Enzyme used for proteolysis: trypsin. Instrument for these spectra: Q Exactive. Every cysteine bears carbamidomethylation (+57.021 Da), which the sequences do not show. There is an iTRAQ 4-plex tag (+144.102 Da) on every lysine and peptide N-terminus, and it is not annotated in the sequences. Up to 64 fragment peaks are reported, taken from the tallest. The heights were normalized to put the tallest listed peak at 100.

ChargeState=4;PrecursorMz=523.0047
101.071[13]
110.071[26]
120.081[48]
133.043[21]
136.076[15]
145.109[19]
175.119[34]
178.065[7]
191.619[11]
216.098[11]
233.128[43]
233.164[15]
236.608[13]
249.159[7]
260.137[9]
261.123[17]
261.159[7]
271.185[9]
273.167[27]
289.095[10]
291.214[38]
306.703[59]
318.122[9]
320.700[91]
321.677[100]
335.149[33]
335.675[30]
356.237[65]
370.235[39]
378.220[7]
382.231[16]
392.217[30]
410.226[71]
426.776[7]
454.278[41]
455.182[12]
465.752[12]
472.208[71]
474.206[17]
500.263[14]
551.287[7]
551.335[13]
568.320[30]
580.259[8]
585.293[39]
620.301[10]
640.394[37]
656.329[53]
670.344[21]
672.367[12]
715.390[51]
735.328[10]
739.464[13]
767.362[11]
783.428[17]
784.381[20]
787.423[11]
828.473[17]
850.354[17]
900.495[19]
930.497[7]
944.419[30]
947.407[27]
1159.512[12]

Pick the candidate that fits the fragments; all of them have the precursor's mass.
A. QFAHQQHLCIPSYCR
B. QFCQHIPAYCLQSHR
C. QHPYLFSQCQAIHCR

Option C. Compare the matched b and y ions: 3 for A, 3 for B and 18 for C.

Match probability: 99%
Fragment ions:
101.07 imm. Q
110.07 imm. H
120.08 imm. F
133.04 imm. C(cam)
136.08 imm. Y
145.11 intact tag
175.12 y_1
216.10 int. SQ
233.13 int. PY-CO
233.16 int. LF-CO
236.61 y_3^2
261.12 int. PY
261.16 int. LF
273.17 b_1
289.10 int. QC
318.12 y_2-NH3
335.15 y_2
335.68 b_4^2
382.23 a_2
392.22 b_5^2
410.23 b_2
455.18 y_3-NH3
465.75 b_6^2
472.21 y_3
500.26 b_7-H2O^2
580.26 y_9^2
585.29 y_4
656.33 y_5
670.34 b_4
767.36 y_6-NH3
783.43 b_5
784.38 y_6
930.50 b_6
944.42 y_7
1159.51 y_9